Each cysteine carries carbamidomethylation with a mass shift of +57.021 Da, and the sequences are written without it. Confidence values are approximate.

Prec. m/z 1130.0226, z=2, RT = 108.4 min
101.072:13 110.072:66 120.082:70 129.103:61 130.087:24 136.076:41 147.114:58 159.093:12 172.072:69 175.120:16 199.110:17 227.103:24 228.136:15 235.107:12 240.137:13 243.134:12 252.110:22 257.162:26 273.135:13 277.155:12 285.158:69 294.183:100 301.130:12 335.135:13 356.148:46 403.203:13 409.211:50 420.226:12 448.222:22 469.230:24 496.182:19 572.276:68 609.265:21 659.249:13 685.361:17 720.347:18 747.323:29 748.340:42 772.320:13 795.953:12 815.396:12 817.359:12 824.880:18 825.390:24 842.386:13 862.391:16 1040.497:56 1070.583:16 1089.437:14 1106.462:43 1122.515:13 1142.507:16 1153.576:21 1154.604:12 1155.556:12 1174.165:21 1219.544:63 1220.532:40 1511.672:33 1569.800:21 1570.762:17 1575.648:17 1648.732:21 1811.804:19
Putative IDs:
1) GNLYYHNEDLPEEIYDFK: 99%
Modifications: none
Molecular formula: C104H143N23O34
Monoisotopic mass: 2258.0168 Da
Mass error: +6.1 ppm
Matched intensity: 74%
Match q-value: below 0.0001
From protein: V-type proton ATPase subunit a (VPH1, Q59R99)
Protein's organism: Candida albicans
Stretches of unproven order: G1-N2, E8-D9, P11-E13
Marked peaks:
- 147.11: y1
- 294.18: y2
- 409.21: y3
- 572.28: y4
- 685.36: y5
- 1040.50: y8
- 1153.58: y9
- 824.88: y13 2+
- 1811.80: y14
- 172.07: b2
- 285.16: b3
- 448.22: b4
- 748.34: b6
- 862.39: b7
- 1106.46: b9
- 1219.54: b10
- 129.10: y1-H2O
- 130.09: y1-NH3
- 277.16: y2-NH3
- 1089.44: b9-NH3
- 257.16: a3
- 420.23: a4
- 720.35: a6
- 199.11: internal-PE-CO
- 227.10: internal-PE
- 228.14: internal-NL
- 243.13: internal-EI
- 252.11: internal-HN
- 273.14: internal-YH-CO
- 301.13: internal-YH
- 356.15: internal-PEE
- 469.23: internal-LPEE
- 496.18: internal-HNED
- 747.32: internal-PEEIYD
- 110.07: immonium H
- 120.08: immonium F
- 136.08: immonium Y

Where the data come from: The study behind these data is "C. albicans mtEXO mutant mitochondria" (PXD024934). Species of origin: Candida albicans. Recorded for this sample: material: isolated mitochondria; extract: FASP trypsin digest. Proteolysis was carried out with trypsin. Precursors were fragmented using HCD; instrument: LTQ Orbitrap Elite.